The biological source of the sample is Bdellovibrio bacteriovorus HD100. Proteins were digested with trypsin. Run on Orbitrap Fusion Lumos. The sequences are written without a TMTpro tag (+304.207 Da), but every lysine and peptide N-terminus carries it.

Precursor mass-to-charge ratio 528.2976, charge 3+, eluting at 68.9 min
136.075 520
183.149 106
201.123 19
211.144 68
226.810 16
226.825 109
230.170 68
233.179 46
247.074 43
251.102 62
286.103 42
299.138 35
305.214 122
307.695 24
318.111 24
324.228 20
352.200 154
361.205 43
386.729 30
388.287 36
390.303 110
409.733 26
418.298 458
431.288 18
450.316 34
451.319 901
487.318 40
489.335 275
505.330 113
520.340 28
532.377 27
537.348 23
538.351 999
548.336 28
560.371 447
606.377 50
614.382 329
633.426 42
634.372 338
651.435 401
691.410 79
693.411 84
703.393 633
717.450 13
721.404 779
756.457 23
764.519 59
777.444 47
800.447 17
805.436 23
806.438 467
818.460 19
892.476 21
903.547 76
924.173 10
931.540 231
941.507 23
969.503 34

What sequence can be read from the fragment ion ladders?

Precursor m/z = 528.2976, charge = 3+, neutral mass = 1581.871 Da.

y ions: C-terminus first, starting mass water plus a proton (19.018):
y1 451.319: +432.301 = K(+304.21)
y2 614.382: +163.063 = Y
y3 777.444: +163.062 = Y
y4 892.476: +115.032 = D
From the final y ion to the full peptide (MH+): 690.40 = a gap (residues unknown)

Stepping through the b ions from the N-terminus, beginning from a proton (1.007):
b1 418.298: +417.291 = L/I with the terminal +304.21
b2 489.335: +71.037 = A
b3 560.371: +71.036 = A
b4 691.410: +131.039 = M
b5 806.438: +115.028 = D
b6 969.503: +163.065 = Y
Remainder from the last b ion to MH+ minus water: 595.36 = possibly K(+304.21) + Y

The matching peptide is IAAMDYYK; 1581.872 Da is its calculated mass. Note that the steps do not separate L from I.

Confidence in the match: firm, 99%
Peak identities: 451.319 y(1); 614.382 y(2); 307.695 y(2)++; 777.444 y(3); 892.476 y(4); 418.298 b(1); 489.335 b(2); 560.371 b(3); 691.410 b(4); 806.438 b(5); 969.503 b(6); 390.303 a(1); 532.377 a(3); 941.507 a(6); 247.074 internal MD; 318.111 internal AMD; 136.075 imm Y; 305.214 intact tag
Probable second peptide in the scan: ISESPLLSK, 3+, precursor 528.00. Ions: 505.330 b(2); 538.351 y(2); 634.372 b(3); 651.435 y(3); 721.404 b(4); 764.519 y(4); 818.460 b(5); 931.540 b(6)